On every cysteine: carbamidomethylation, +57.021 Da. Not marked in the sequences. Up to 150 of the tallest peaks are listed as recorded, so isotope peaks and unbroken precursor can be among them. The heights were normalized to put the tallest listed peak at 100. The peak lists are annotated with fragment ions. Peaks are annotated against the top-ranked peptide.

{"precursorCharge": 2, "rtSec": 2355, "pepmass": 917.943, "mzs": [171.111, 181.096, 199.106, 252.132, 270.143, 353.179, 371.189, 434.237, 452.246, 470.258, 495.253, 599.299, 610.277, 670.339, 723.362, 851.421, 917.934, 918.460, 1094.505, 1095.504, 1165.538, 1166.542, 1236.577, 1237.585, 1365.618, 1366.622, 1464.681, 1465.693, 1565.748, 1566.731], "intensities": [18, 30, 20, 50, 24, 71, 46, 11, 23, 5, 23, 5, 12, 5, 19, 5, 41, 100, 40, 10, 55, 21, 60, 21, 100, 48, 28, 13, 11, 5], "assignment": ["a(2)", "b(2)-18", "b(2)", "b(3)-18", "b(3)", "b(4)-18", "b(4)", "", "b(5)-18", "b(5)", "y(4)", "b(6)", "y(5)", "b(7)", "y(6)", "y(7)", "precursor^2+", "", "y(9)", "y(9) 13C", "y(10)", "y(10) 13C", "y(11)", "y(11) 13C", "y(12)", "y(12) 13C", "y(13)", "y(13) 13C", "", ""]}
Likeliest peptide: PTATVEAANEQLDNYAK
Reliability: 99%
Cleavages seen: 11 of 16 | Observed mass: 1833.871 Da | Order not fixed by the main ion series: P1-T2, N9-E10, N14-K17

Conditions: The sample: organism: Homo sapiens; material: dental calculus (archaeological); extract: SP3 protein extraction, trypsin digest. The proteins were cleaved with trypsin. Recorded on Q Exactive.